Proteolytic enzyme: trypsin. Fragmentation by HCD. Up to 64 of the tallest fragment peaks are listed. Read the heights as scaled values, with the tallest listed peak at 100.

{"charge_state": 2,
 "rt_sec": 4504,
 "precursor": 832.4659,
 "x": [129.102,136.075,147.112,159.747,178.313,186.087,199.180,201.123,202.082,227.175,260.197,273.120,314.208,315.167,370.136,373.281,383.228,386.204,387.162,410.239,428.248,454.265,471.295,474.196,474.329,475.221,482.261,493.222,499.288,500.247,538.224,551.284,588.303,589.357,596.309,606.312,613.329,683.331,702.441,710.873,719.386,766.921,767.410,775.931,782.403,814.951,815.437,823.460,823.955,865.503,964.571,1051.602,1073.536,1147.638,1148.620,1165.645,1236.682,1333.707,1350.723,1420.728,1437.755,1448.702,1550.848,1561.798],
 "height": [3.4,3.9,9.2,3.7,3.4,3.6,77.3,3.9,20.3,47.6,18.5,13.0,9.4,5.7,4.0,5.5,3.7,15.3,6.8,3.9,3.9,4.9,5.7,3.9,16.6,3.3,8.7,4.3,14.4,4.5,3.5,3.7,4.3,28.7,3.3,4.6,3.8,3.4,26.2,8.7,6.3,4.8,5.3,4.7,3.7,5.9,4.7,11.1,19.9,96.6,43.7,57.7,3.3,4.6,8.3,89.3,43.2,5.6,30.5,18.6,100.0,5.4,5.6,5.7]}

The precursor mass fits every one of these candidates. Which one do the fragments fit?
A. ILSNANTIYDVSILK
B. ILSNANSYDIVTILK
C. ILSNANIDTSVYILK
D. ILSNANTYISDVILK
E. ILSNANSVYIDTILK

E, ILSNANSVYIDTILK.

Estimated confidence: confident, 99%
Peaks accounted for: 1437.76 = y(13) | 865.50 = y(7) | 1165.65 = y(10) | 199.18 = a(2) | 1051.60 = y(9) | 227.18 = b(2) | 964.57 = y(8) | 1236.68 = y(11) | 1350.72 = y(12) | 589.36 = y(5) | 702.44 = y(6) | 202.08 = internal-SN | 823.96 = precursor-NH3^2+ | 1420.73 = y(13)-NH3 | 260.20 = y(2) | 474.33 = y(4) | 386.20 = internal-LSNA | 499.29 = b(5) | 273.12 = internal-SNA | 823.46 = precursor-H2O^2+ | 314.21 = b(3) | 147.11 = y(1) | 710.87 = y(13)-NH3^2+ | 482.26 = b(5)-NH3 | 1148.62 = y(10)-NH3 | 387.16 = internal-SNAN | 719.39 = y(13)^2+ | 471.30 = a(5) | 315.17 = internal-LSN | 1333.71 = y(12)-NH3 | 1550.85 = y(14) | 373.28 = y(3) | 767.41 = y(14)-NH3^2+ | 766.92 = y(14)-H2O^2+ | 775.93 = y(14)^2+ | 1147.64 = y(10)-H2O | 136.08 = Imm-Y | 201.12 = internal-LS | 410.24 = b(4)-H2O | 428.25 = b(4) | 613.33 = b(6) | 782.40 = b(8)-NH3 | 186.09 = internal-NA | 683.33 = b(7)-NH3 | 129.10 = y(1)-H2O | 596.31 = b(6)-NH3